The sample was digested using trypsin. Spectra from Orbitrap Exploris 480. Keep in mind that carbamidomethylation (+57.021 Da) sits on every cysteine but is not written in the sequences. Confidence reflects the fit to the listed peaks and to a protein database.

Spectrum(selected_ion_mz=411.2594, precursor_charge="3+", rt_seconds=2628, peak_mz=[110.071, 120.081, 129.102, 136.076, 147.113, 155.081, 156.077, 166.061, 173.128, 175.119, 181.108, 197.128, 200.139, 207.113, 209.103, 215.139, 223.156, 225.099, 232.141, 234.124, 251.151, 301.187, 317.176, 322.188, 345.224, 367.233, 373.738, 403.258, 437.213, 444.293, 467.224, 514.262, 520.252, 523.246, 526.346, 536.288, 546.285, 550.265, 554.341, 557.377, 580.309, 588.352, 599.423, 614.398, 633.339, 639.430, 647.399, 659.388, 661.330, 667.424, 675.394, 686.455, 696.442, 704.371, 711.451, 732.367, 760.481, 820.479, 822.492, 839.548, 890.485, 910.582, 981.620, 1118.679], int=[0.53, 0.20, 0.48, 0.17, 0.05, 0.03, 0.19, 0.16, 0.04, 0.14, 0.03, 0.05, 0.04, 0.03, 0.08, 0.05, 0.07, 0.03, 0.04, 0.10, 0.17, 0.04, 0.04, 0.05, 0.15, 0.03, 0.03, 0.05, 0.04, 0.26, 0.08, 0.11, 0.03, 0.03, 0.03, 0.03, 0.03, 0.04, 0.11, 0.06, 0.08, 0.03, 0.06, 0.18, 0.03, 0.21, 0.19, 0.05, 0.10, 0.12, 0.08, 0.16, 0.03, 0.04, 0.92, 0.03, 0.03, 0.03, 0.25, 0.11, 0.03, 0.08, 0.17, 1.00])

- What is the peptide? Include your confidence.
  IHAAKPGIVIGR
P(correct): 0.99
Close rivals: -

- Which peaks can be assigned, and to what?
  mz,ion
110.071,immonium H
155.081,int. PG
175.119,y1
181.108,int. HA-CO
200.139,int. AK
209.103,int. HA
223.156,a2
232.141,y2
251.151,b2
322.188,b3
345.224,y3
367.233,int. PGIV
444.293,y4
557.377,y5
614.398,y6
647.399,a7
675.394,b7
711.451,y7
839.548,y8
910.582,y9
981.620,y10
1118.679,y11

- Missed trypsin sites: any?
  None.

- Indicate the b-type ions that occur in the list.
  b2, b3 and b7.

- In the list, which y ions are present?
  y1, y2, y3, y4, y5, y6, y7, y8, y9, y10 and y11.